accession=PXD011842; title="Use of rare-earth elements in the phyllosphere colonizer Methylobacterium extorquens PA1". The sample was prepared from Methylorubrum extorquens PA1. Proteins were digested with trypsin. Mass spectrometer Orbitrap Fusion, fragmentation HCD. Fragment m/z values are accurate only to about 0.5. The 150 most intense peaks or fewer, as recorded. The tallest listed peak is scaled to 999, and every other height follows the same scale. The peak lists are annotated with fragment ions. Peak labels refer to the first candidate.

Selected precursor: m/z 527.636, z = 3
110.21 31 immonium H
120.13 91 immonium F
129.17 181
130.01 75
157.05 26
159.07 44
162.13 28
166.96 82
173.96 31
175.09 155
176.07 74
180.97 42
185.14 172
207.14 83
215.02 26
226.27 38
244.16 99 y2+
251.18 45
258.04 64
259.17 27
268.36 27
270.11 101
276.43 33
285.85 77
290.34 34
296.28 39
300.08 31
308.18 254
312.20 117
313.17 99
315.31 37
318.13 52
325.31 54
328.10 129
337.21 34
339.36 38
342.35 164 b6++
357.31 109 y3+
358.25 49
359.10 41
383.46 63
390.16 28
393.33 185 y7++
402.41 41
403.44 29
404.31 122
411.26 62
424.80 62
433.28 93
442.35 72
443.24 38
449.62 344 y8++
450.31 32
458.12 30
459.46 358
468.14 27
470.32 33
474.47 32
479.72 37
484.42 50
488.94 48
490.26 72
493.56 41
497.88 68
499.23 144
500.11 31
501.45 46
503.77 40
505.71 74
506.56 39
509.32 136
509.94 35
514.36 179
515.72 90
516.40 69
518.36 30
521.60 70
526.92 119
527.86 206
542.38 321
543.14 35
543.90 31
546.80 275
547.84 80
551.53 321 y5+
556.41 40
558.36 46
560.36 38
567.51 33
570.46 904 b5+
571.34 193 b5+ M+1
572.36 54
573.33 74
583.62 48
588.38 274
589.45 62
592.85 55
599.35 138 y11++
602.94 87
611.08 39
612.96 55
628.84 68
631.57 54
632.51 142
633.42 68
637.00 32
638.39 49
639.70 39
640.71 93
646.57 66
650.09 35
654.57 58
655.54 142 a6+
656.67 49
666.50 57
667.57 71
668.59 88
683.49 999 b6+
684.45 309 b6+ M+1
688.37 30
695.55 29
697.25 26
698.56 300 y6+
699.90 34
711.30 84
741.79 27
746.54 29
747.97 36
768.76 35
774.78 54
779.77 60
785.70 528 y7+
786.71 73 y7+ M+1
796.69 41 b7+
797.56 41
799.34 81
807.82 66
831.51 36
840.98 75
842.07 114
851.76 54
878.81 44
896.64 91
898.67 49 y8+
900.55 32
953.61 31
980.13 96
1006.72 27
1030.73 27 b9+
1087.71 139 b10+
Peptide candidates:
  NRLDAIISFGHLPK 99%
Mods: none | Formula: C72H117N21O19 | Share of listed intensity explained: 36% | Backbone bonds with an ion: 9 of 13 | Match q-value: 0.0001 | Source protein: ATP-dependent Clp protease ATP-binding subunit ClpA (clpA, A0A1S1P5W2) | Location: 656-669 | Taxon: Methylorubrum extorquens | Observed mass: 1579.886 Da | Residues whose order the peaks leave open: N1-L3, D4-A5, P13-K14